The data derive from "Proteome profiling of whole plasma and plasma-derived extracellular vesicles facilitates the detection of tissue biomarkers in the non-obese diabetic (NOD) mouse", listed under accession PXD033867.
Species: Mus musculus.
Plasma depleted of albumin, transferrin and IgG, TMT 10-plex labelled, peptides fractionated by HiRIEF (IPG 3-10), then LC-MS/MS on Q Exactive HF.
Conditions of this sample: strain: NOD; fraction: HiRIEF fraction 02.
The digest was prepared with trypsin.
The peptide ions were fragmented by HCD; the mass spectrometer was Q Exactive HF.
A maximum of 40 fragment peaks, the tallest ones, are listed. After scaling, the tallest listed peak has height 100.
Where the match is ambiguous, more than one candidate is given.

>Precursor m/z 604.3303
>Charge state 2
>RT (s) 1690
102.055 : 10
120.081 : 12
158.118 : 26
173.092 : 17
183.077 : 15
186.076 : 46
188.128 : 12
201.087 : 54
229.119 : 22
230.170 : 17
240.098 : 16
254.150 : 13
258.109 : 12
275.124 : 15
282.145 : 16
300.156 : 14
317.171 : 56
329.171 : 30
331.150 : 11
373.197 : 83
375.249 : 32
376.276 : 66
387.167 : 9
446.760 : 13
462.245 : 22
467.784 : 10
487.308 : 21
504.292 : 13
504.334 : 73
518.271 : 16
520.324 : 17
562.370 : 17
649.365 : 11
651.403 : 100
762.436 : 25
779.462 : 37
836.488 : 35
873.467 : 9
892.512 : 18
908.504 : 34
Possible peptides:
  EAVEQFQK[+229.1629], probability 99%
Modified residues: a TMT 6/10/11-plex tag on K8
Elemental formula: C51[13C]4H87N12[15N]O17
Monoisotopic mass: 1206.6447 Da
Intensity explained: 53%
Bond coverage: 6 of 7
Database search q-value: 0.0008
Organism: Mus musculus
Measured neutral mass: 1206.646 Da
Interpreted peaks:
651.403 → y3
504.334 → y2
376.276 → y1
201.087 → b2
779.462 → y4
908.504 → y5
762.436 → y4-NH3
229.119 → int(VE)
487.308 → y2-NH3
173.092 → a2
230.170 → whole tag
240.098 → int(EQ-H2O)
282.145 → b3-H2O
183.077 → b2-H2O
300.156 → b3
504.292 → y6++
120.081 → immonium F
258.109 → int(EQ)
102.055 → a1